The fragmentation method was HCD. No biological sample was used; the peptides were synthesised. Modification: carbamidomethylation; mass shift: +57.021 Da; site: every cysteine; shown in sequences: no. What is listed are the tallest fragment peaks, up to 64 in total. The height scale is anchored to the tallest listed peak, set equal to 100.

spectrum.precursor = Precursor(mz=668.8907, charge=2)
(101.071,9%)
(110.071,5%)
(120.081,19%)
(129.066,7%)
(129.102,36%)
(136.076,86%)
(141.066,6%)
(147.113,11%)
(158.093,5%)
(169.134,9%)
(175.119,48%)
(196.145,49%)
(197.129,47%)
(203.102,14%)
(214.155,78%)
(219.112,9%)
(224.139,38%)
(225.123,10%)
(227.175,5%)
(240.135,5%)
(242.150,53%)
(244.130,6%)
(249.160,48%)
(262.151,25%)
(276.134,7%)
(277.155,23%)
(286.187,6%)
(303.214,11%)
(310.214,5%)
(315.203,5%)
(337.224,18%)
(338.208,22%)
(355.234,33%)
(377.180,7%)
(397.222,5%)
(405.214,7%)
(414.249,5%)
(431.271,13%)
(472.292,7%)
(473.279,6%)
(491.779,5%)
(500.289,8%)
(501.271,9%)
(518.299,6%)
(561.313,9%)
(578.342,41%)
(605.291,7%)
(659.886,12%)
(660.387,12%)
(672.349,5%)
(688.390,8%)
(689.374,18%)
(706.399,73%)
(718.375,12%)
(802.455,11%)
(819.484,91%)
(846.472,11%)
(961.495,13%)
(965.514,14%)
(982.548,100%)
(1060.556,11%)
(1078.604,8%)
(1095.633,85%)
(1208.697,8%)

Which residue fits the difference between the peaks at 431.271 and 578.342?
gap=147.071; residue=phenylalanine (F); residue mass=147.068

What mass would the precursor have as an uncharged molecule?
1335.767 Da, obtained as 2 × (m/z − 1.00728).

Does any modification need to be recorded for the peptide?
No modifications to list.

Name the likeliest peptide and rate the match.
{"QLLYLQFQKR": 0.99}

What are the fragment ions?
175.119 (y1); 303.214 (y2); 431.271 (y3); 578.342 (y4); 706.399 (y5); 819.484 (y6); 982.548 (y7); 491.779 (y7(2+)); 1095.633 (y8); 242.150 (b2); 355.234 (b3); 518.299 (b4); 158.093 (y1-17); 286.187 (y2-17); 414.249 (y3-17); 561.313 (y4-17); 689.374 (y5-17); 802.455 (y6-17); 965.514 (y7-17); 1078.604 (y8-17); 224.139 (b2-18); 225.123 (b2-17); 337.224 (b3-18); 338.208 (b3-17); 500.289 (b4-18); 501.271 (b4-17); 101.071 (a1); 214.155 (a2); 659.886 (precursor-18(2+)); 227.175 (int(LL)); 249.160 (int(LY-28)); 276.134 (int(QF)); 277.155 (int(LY)); 405.214 (int(YLQ)); 120.081 (Imm-F); 136.076 (Imm-Y); 660.387 (precursor-18(2+) isotope)

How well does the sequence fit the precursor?
Referenced to the computed m/z of 668.8904, the error is +0.4 ppm.

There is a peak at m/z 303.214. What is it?
The ion y2 gives the peak at m/z 303.214; it corresponds to the last 2 residues (KR), charge 1+.

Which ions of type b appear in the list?
b2, b3 and b4.

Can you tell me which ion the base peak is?
m/z 982.548: y7, the last 7 residues (YLQFQKR), charge 1+.